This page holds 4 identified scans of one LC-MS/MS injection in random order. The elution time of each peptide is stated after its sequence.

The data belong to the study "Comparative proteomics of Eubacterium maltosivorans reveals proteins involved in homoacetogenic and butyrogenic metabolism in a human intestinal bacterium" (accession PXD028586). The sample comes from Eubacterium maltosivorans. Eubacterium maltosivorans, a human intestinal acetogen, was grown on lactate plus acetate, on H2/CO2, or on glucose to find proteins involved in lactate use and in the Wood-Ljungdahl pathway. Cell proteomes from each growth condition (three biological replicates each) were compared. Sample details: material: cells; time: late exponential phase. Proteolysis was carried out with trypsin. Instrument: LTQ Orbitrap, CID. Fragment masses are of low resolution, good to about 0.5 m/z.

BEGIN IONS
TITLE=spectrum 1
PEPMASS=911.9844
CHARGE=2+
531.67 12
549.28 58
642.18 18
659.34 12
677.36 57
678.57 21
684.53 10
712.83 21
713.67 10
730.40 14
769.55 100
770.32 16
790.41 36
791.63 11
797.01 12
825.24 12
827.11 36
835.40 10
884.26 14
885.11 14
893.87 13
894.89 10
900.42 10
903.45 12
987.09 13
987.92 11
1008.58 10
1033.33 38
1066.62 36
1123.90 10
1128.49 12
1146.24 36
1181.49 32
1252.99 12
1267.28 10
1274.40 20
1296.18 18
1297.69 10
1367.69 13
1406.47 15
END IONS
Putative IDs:
  GLDLGADDYLIKPFSAK (99%)
Assignments: {"549.28": "y5+", "642.18": "b7+", "659.34": "y6-H2O+", "677.36": "y6+", "684.53": "y12++", "712.83": "y13++", "769.55": "y14++", "790.41": "y7+", "827.11": "y15++", "903.45": "y8+", "1033.33": "b10+", "1066.62": "y9+", "1128.49": "b11-H2O+", "1146.24": "b11+", "1181.49": "y10+", "1274.40": "b12+", "1367.69": "y12+"}
tR = 110.7 min

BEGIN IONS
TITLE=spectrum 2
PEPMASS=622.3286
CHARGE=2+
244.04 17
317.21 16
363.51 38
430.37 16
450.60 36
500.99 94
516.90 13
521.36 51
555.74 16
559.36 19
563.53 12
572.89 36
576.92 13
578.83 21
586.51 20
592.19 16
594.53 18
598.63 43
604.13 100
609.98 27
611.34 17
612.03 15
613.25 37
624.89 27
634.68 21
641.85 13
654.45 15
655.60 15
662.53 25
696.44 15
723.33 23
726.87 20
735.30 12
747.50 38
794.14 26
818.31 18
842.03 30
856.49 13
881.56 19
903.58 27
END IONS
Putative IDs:
  AGDPGVLIASSEK (99%)
Assignments: {"244.04": "b3+", "363.51": "y3+", "500.99": "y10++", "521.36": "y5+", "613.25": "p-H2O++", "723.33": "b8+", "747.50": "y7+", "881.56": "b10+", "903.58": "y9+"}
tR = 42.8 min

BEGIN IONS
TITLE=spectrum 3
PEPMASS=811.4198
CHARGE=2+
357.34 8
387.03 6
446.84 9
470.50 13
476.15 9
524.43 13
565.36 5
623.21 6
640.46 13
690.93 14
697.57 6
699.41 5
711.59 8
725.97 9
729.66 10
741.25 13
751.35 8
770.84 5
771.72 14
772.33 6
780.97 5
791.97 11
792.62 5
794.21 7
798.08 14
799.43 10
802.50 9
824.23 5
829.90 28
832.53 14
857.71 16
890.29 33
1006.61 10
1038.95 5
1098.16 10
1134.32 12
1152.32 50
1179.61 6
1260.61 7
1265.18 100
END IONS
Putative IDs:
  DMDC(+71.04)YVLAGIIPLK (99%)
Assignments: {"357.34": "y3+", "470.50": "y4+", "565.36": "y5-H2O+", "623.21": "y6-NH3+", "640.46": "y6+", "711.59": "y7+", "798.08": "b6+", "802.50": "p-H2O++", "1134.32": "b10-H2O+", "1152.32": "b10+", "1260.61": "y11+", "1265.18": "b11+"}
tR = 120.5 min

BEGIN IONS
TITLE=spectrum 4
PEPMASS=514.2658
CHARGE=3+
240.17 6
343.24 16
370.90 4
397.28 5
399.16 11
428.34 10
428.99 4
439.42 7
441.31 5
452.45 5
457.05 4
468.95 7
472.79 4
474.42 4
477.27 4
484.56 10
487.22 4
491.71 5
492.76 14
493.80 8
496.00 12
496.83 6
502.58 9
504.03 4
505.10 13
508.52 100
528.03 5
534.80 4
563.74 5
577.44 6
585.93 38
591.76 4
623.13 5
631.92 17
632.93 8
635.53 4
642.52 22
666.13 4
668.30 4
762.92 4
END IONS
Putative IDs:
  QEIWERENIAPR (99%)
Assignments: {"240.17": "b2-H2O+", "343.24": "y3+", "428.34": "y7++", "492.76": "y8++", "508.52": "p-H2O+++", "585.93": "y9++", "635.53": "b10++", "642.52": "y10++", "668.30": "b5-H2O+"}
tR = 61.5 min